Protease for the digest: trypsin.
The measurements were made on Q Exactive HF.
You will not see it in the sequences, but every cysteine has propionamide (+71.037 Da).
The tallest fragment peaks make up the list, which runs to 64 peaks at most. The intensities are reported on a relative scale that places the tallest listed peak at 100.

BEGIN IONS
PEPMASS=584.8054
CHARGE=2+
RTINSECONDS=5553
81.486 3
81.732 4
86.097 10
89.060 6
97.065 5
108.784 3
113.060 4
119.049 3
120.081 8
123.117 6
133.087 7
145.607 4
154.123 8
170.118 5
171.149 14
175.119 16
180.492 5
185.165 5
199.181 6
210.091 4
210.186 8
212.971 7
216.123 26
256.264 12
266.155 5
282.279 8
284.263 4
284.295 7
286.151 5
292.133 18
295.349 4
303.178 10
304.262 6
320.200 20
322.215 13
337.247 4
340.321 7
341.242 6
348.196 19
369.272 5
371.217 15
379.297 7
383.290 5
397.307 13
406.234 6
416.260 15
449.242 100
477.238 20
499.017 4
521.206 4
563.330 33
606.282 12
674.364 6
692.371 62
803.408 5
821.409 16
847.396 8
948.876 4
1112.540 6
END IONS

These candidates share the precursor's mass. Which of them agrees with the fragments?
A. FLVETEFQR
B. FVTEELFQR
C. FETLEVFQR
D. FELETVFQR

Answer: B

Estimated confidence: fairly high
Assigned peaks: 86.097 (imm L/I) | 120.081 (imm F) | 175.119 (y(1)) | 286.151 (y(2)-NH3) | 303.178 (y(2)) | 320.200 (a(3)) | 348.196 (b(3)) | 449.242 (a(4)) | 477.238 (b(4)) | 563.330 (y(4)) | 606.282 (b(5)) | 674.364 (y(5)-H2O) | 692.371 (y(5)) | 803.408 (y(6)-H2O) | 821.409 (y(6))